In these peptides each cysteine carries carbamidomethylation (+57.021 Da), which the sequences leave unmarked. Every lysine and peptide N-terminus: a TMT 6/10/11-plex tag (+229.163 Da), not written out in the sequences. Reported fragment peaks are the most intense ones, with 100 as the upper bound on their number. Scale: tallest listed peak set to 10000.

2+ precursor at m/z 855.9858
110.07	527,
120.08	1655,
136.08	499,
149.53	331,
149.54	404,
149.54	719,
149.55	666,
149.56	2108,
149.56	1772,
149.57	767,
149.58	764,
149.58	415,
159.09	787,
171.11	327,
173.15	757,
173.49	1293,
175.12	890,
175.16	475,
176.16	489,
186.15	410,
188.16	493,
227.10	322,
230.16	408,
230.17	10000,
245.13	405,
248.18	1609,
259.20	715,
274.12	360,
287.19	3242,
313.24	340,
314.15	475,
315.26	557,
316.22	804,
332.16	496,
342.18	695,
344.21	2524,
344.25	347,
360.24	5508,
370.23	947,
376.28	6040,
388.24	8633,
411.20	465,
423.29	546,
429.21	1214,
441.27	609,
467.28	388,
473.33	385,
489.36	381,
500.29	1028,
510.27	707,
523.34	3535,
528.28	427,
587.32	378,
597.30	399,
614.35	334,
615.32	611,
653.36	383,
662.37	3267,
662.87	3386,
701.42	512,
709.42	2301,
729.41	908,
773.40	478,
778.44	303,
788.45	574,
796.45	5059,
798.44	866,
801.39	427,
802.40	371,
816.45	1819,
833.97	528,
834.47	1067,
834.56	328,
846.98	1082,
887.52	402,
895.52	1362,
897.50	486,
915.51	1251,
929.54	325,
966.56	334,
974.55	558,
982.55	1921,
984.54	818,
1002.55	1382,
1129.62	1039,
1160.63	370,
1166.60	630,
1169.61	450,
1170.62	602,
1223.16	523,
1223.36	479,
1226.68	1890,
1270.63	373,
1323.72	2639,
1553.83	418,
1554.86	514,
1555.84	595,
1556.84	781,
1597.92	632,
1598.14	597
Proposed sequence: GTPPFSVSWFK
Confidence: 99%
Runners-up: none close
PTMs: only the fixed ones
Chemical formula: C78[13C]8H125N15[15N]2O19
Calculated monoisotopic mass: 1709.9547 Da
Mass error: +1.4 ppm
Backbone bonds with an ion: 10 of 10
Observed mass: 1709.957 Da
Stretches of unproven order: none
Peak annotations: 230.17 intact tag; 388.24 b2; 376.28 y1; 360.24 a2; 796.45 y4; 523.34 y2; 662.87 y9^2 M+1; 662.37 y9^2; 287.19 b1; 1323.72 y9; 709.42 y3; 982.55 y6; 1226.68 y8; 816.45 b6; 120.08 imm. F; 1002.55 b8; 895.52 y5; 915.51 b7; 429.21 int PPFS; 846.98 parent-18^2; 1129.62 y7; 370.23 b2-18; 729.41 b5; 984.54 b8-18; 159.09 imm. W; 259.20 a1; 342.18 int PPF; 615.32 int PPFSVS; 1170.62 b9-18; 788.45 a6; 974.55 a8; 701.42 a5; 332.16 int PFS; 897.50 b7-18; 314.15 int PFS-18; 528.28 int PPFSV; 245.13 int PF; 887.52 a7; 467.28 b3-18; 653.36 y9-18^2; 274.12 int SW; 778.44 y4-18

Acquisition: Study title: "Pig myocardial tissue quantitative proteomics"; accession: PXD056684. Organism: Sus scrofa domesticus. Sample details: strain: Large White; material: myocardial tissue. The digest was prepared with trypsin. Which instrument and fragmentation? Orbitrap Fusion and HCD.